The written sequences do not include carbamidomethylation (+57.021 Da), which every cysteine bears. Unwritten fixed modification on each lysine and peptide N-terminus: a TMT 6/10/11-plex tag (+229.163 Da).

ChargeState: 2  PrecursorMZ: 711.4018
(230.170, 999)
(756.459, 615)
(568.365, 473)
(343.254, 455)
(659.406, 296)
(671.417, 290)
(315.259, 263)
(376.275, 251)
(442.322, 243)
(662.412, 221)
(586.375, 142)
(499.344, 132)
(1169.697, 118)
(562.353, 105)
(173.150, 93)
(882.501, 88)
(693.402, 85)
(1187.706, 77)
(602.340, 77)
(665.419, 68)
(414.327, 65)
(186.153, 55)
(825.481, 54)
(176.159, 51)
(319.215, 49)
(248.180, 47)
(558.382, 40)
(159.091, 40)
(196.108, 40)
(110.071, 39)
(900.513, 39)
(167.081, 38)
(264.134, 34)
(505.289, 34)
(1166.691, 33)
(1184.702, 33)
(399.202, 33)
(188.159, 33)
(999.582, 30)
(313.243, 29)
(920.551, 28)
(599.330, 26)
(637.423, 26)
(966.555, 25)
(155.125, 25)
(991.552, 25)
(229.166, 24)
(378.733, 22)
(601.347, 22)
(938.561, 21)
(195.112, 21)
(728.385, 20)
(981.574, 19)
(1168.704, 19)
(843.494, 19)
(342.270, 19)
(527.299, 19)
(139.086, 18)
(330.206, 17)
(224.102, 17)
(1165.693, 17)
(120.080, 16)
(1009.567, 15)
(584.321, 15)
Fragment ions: 376.275 -> y1 +K; 562.353 -> y2 +W; 659.406 -> y3 +P; 756.459 -> y4 +P; 378.733 -> y4^2+; 343.254 -> b1 +L; 442.322 -> b2 +V; 499.344 -> b3 +G; 825.481 -> y5-H3PO4; 882.501 -> y6-H3PO4; 981.574 -> y7-H3PO4; 568.365 -> b4-H3PO4; 665.419 -> b5-H3PO4; 315.259 -> a1; 414.327 -> a2; 662.412 -> parent-H3PO4^2+; 195.112 -> PP internal; 159.091 -> Imm-W; 230.170 -> tag ion
First choice: LVGS(+79.97)PPWK (confidence 99%)
Modified residues: phosphorylation on S4
Monoisotopic mass: 1420.7885 Da
Precursor mass error: +0.4 ppm
Cleavages seen: 7 of 7
Protein: RPA-interacting protein (RPAIN, Q86UA6)
Residues: 15-22

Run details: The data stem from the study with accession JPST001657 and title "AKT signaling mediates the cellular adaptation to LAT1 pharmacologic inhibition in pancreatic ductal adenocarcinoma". The analysed material came from Homo sapiens. Enzyme: trypsin. Which instrument? Q Exactive.